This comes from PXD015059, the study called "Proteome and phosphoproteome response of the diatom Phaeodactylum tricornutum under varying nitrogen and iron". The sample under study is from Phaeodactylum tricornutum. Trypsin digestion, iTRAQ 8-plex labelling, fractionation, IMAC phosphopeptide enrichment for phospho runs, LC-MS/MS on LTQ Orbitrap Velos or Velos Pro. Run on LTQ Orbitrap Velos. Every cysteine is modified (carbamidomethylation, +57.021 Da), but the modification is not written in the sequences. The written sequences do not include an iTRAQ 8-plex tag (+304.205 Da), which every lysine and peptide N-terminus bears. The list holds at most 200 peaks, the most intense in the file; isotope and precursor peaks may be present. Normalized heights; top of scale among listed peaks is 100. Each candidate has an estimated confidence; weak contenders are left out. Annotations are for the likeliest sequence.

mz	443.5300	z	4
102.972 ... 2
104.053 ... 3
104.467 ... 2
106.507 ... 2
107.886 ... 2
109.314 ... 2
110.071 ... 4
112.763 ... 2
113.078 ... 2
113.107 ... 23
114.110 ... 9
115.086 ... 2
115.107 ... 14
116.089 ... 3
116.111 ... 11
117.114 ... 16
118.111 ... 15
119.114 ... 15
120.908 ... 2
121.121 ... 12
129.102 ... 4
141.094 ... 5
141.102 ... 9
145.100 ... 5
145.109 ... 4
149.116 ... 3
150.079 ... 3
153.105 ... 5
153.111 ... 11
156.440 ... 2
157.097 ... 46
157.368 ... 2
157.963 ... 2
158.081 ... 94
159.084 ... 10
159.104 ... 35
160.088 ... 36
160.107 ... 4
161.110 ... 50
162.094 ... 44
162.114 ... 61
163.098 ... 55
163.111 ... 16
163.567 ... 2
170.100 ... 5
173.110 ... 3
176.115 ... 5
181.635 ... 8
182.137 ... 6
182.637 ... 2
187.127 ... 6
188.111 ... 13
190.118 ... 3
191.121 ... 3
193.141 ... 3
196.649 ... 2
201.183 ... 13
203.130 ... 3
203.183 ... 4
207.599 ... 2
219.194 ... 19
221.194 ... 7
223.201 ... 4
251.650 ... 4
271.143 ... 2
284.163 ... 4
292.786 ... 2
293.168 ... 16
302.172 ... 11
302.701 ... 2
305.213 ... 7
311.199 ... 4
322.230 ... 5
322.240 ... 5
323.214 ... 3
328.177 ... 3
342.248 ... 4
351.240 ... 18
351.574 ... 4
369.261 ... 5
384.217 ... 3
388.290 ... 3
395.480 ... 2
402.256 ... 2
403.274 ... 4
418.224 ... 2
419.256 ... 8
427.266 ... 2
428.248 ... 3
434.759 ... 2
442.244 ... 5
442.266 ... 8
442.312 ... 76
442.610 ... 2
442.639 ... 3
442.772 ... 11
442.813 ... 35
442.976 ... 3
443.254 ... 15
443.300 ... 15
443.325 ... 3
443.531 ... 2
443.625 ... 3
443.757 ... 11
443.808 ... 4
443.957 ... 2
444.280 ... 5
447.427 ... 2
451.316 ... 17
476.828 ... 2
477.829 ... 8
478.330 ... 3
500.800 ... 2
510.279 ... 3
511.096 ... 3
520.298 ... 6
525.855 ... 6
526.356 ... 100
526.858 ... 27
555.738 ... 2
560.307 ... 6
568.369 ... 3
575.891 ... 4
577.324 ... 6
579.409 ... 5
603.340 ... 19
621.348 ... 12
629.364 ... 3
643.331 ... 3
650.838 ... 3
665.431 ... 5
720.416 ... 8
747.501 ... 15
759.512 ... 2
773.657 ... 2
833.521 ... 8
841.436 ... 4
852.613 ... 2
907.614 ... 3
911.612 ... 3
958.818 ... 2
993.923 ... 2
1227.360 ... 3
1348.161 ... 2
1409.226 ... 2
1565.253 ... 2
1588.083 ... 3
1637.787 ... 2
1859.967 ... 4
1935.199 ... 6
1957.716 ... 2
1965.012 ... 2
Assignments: 526.356 (y4^2), 526.858 (y4^2+i), 113.107 (tag reporter), 603.340 (b3-H2O), 351.240 (y4^3), 451.316 (y1), 117.114 (tag reporter), 118.111 (tag reporter), 119.114 (tag reporter), 115.107 (tag reporter), 121.121 (tag reporter), 621.348 (b3), 116.111 (tag reporter), 114.110 (tag reporter), 419.256 (b1), 477.829 (y3^2), 720.416 (b4), 305.213 (intact tag), 520.298 (b2), 575.891 (y5^2), 351.574 (y4^3+i), 478.330 (y3^2+i), 443.531 (parent^4)
Peptide: NTTVPAKK, very strong
Mods: only the fixed ones | Mass error: -12.5 ppm | Measured neutral mass: 1770.091 Da | Stretches of unproven order: A6-K7